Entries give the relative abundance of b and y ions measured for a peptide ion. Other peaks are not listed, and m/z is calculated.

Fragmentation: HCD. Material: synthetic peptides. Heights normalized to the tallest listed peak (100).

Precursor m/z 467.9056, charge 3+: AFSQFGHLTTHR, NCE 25
[175.119,2] = y1,[207.116,8] = y3^2+,[219.113,10] = b2,[306.145,1] = b3,[312.178,1] = y2,[314.182,1] = y5^2+,[382.712,2] = y6^2+,[411.222,4] = y7^2+
[413.226,2] = y3,[434.203,1] = b4,[444.722,1] = b8^2+,[484.757,12] = y8^2+,[514.273,5] = y4,[548.786,5] = y9^2+,[581.272,1] = b5,[592.302,100] = y10^2+
[627.357,3] = y5,[665.836,11] = y11^2+,[764.416,1] = y6,[775.352,1] = b7,[821.438,3] = y7,[968.506,2] = y8

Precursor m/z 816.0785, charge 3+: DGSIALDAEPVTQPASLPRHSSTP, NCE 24
[260.088,27] = b3,[373.172,11] = b4,[444.209,25] = b5,[557.293,13] = b6,[575.304,9] = y11^2+,[781.395,9] = y7,[787.918,100] = y15^2+,[852.439,24] = y16^2+
[887.958,47] = y17^2+,[945.471,85] = y18^2+,[1002.013,89] = y19^2+,[1037.532,66] = y20^2+,[1149.601,14] = y11

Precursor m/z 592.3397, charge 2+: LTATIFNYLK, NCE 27
[147.113,6] = y1,[215.139,46] = b2,[260.197,4] = y2,[286.176,3] = b3,[387.224,9] = b4,[399.231,2] = y6^2+,[423.260,5] = y3,[449.755,2] = y7^2+
[485.274,2] = y8^2+,[500.308,2] = b5,[535.798,2] = y9^2+,[537.303,8] = y4,[684.372,47] = y5,[797.456,30] = y6,[898.503,44] = y7,[924.483,1] = b8
[969.540,100] = y8,[1037.567,1] = b9,[1070.588,27] = y9